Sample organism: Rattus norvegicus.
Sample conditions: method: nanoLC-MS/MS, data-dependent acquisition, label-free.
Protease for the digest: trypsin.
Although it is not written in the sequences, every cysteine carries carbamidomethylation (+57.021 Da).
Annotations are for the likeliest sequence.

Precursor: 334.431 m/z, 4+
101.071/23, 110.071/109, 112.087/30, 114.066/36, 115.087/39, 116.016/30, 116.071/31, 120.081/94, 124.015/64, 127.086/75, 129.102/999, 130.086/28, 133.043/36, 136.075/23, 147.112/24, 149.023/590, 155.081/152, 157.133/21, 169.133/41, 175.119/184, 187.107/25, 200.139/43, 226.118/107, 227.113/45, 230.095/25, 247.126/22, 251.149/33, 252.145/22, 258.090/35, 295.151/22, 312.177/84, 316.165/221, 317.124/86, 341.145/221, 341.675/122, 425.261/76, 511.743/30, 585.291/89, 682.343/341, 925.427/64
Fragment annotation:
* 110.071 = immonium H
* 112.087 = immonium R-NH3
* 133.043 = immonium C(cam)
* 157.133 = a(2)
* 175.119 = y(1)
* 226.118 = PGA internal
* 295.151 = y(2)-NH3
* 312.177 = y(2)
* 341.145 = PGAD internal
* 341.675 = y(5)++
* 425.261 = y(3)
* 511.743 = y(9)++
* 585.291 = y(4)
* 682.343 = y(5)
* 925.427 = y(8)
Sequence: LAKPGADPCLHR - almost certain
Mods: only the fixed ones
Calculated monoisotopic mass: 1333.6925 Da
Bond coverage: 7 of 11
Protein match: Pro-epidermal growth factor (Egf, P07522)
Location: 739-750
Observed mass: 1333.695 Da
Peptide ends: one end was not made by the enzyme
Order not fixed by the main ion series: L1-K3, G5-D7